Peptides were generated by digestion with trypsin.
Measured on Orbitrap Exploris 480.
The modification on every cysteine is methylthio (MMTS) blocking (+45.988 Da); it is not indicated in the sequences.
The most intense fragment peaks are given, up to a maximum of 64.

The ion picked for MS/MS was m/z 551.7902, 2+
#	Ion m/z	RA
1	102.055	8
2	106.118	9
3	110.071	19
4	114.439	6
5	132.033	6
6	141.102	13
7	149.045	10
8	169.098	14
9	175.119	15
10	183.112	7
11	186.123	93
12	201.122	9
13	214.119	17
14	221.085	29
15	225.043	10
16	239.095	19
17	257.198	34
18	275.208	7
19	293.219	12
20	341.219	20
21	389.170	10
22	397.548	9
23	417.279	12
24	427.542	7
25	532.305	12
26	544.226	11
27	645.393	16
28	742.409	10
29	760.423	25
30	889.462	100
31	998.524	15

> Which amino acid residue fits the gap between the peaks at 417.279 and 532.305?
The interval measures 115.026 and matches aspartate (D), residue mass 115.027.

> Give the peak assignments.
889.462  y8
186.123  a2
257.198  y2-18
760.423  y7
214.119  b2
645.393  y6
417.279  y4
532.305  y5
742.409  y7-18
102.055  imm(E)
275.208  y2

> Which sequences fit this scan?
NVEDLDAAKK, very high